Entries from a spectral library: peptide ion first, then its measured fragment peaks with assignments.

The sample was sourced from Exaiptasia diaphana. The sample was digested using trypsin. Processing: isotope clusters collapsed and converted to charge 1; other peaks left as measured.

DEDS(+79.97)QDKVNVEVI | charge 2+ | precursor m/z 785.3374
110.072 14.3%
112.051 82.0%
120.081 23.1%
129.103 59.7%
132.102 76.4% = y1
136.076 20.6%
152.057 25.1%
175.119 13.6%
181.061 17.8%
183.113 29.3%
186.124 38.7% = int(VN-CO)
199.072 15.3%
201.124 85.1% = int(VE-CO)
214.119 48.7% = int(VN)
217.083 84.3% = a2
229.119 74.9% = int(VE)
230.077 30.8%
231.171 70.7% = y2
241.082 16.0%
245.078 84.7% = b2
343.162 34.0% = int(NVE)
360.104 26.0% = b3
428.142 30.1%
507.212 21.2% = b9-H3PO4++
556.198 21.6% = b9++
556.747 13.6% = b10-H3PO4++
557.183 17.3% = b5-H3PO4
672.211 37.0% = b6-H3PO4
770.187 19.8% = b6
800.310 21.4% = b7-H3PO4
881.364 37.1%
898.287 26.8% = b7
899.374 64.5% = b8-H3PO4
997.354 61.2% = b8
1013.418 100.0% = b9-H3PO4
1111.397 91.8% = b9
1112.489 33.1% = b10-H3PO4
1210.466 18.4% = b10
1241.531 13.5% = b11-H3PO4
1242.516 14.1% = b11-H3PO4 isotope
Probability: 99%